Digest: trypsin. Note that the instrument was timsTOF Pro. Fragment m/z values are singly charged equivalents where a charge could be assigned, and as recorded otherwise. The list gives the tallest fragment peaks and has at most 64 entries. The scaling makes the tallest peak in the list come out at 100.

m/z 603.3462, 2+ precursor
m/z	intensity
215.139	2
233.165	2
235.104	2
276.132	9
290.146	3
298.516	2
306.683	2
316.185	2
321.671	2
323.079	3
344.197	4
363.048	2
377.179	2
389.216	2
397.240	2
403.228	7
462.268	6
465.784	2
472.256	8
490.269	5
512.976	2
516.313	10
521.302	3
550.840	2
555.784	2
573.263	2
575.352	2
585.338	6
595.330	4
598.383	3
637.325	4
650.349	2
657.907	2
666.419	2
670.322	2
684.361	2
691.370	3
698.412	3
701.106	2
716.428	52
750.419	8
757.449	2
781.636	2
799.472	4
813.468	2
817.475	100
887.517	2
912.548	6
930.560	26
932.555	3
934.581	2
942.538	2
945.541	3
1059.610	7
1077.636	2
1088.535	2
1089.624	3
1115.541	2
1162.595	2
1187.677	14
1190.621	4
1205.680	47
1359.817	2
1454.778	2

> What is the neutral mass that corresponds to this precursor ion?
The m/z less the proton mass (1.00728), all multiplied by 2, is 1204.678 Da.

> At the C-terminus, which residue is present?
R = arginine.

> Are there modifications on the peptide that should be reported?
No modifications to list.

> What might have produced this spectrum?
GAFLTLSILDR - almost certain, 99%

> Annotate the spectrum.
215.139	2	internal-LT
233.165	2	unassigned
235.104	2	unassigned
276.132	9	b(3)
290.146	3	y(2)
298.516	2	unassigned
306.683	2	unassigned
316.185	2	unassigned
321.671	2	unassigned
323.079	3	unassigned
344.197	4	unassigned
363.048	2	unassigned
377.179	2	unassigned
389.216	2	b(4)
397.240	2	unassigned
403.228	7	y(3)
462.268	6	a(5)
465.784	2	y(8)(2+)
472.256	8	b(5)-H2O
490.269	5	b(5)
512.976	2	unassigned
516.313	10	y(4)
521.302	3	unassigned
550.840	2	unassigned
555.784	2	unassigned
573.263	2	unassigned
575.352	2	unassigned
585.338	6	b(6)-H2O
595.330	4	unassigned
598.383	3	unassigned
637.325	4	unassigned
650.349	2	unassigned
657.907	2	unassigned
666.419	2	unassigned
670.322	2	unassigned
684.361	2	unassigned
691.370	3	unassigned
698.412	3	y(6)-H2O
701.106	2	unassigned
716.428	52	y(6)
750.419	8	unassigned
757.449	2	unassigned
781.636	2	unassigned
799.472	4	y(7)-H2O
813.468	2	unassigned
817.475	100	y(7)
887.517	2	unassigned
912.548	6	y(8)-H2O
930.560	26	y(8)
932.555	3	unassigned
934.581	2	unassigned
942.538	2	unassigned
945.541	3	unassigned
1059.610	7	y(9)-H2O
1077.636	2	y(9)
1088.535	2	unassigned
1089.624	3	unassigned
1115.541	2	unassigned
1162.595	2	unassigned
1187.677	14	unassigned
1190.621	4	unassigned
1205.680	47	p
1359.817	2	unassigned
1454.778	2	unassigned

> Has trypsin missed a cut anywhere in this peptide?
The peptide contains none.

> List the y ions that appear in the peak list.
y2, y3, y4, y6, y7, y8 and y9.

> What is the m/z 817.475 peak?
That peak, m/z 817.475, is y(7): the last 7 residues (TLSILDR), charge 1+.